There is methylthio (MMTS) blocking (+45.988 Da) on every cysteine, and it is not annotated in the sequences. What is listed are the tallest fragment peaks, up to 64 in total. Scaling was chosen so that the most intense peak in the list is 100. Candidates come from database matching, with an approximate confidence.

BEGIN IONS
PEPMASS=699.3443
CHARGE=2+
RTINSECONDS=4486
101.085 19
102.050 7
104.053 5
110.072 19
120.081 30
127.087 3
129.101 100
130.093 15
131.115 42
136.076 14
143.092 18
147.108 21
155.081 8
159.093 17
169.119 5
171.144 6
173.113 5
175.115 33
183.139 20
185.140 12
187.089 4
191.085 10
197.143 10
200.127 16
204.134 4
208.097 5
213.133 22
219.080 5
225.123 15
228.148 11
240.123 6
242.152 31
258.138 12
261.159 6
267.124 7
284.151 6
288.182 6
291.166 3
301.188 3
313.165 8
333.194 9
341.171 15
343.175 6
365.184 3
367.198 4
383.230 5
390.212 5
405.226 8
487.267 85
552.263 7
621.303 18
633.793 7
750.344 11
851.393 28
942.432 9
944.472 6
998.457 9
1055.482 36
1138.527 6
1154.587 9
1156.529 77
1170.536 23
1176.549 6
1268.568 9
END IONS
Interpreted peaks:
1156.529,y10
1055.482,y9
242.152,b2
120.081,imm F
851.393,y7
621.303,y5
225.123,b2-NH3
750.344,y6
998.457,y8
405.226,y3
633.793,y11-H2O++
1138.527,y10-H2O
104.053,imm M
Peptide candidates: {"LQTGFTESEVMR": "fairly high, 90%"}
Formula: C59H96N16O21S
Calculated mass: 1396.6657 Da
Precursor mass error: +6.0 ppm
Bonds covered: 7 of 11
From protein: non-specific serine/threonine protein kinase (BMP2K, E1C764)
Protein positions: 138-149
Organism: Gallus gallus
Neutral mass: 1396.674 Da
Residues the ladder does not order: L1-Q2, S8-E9, V10-R12

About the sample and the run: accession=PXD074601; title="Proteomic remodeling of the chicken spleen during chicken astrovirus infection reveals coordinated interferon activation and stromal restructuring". The sample under study is from Gallus gallus. Recorded for this sample: strain: specific-pathogen-free White Leghorn; material: spleen; time: 4 days post-infection. Digest: trypsin. Note that the instrument was Q Exactive.